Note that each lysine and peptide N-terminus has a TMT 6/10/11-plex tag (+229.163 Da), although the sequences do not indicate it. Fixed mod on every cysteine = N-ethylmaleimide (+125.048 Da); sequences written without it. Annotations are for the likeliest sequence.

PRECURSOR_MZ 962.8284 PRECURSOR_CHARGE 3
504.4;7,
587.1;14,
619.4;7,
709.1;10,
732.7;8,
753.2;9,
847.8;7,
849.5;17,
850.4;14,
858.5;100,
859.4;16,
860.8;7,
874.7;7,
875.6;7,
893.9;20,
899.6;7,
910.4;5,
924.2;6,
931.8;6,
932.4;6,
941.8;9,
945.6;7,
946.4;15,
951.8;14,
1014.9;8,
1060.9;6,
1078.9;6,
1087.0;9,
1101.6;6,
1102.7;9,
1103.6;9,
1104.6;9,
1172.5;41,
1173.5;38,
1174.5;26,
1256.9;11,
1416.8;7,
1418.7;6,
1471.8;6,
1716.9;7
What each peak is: y2 +QK (504.4) | y3 +D (619.4) | y6 +SLL (932.4) | y11 (1416.8) | y11++ (709.1) | y15++ (893.9) | y17++ +NQ (1014.9) | y19++ +GS (1087.0) | b10 (1101.6) | b11 +A (1172.5) | a9 (945.6) | b5 or b11++ (587.1) | b11 M+1 (1173.5)
First choice: AAGSAQGSNQAPNSPSEGNSLLDQK (fairly confident, 90%)
Chemical formula: C113[13C]8H198N34[15N]2O45
Monoisotopic mass: 2885.4521 Da
Precursor mass error: +3.9 ppm
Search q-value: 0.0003
Organism: Mus musculus
Neutral mass: 2885.463 Da
Stretches of unproven order: A1-Q6, G7-S8, N9-Q10, P12-S14, P15-N19, S20-L22, Q24-K25

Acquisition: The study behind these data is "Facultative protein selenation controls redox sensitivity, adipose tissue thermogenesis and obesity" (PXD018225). This sample is of Mus musculus origin. Peptides were produced with trypsin as the protease. The peptide ions were fragmented by CID; the mass spectrometer was LTQ Orbitrap Velos. Fragment tolerance: 0.5 m/z.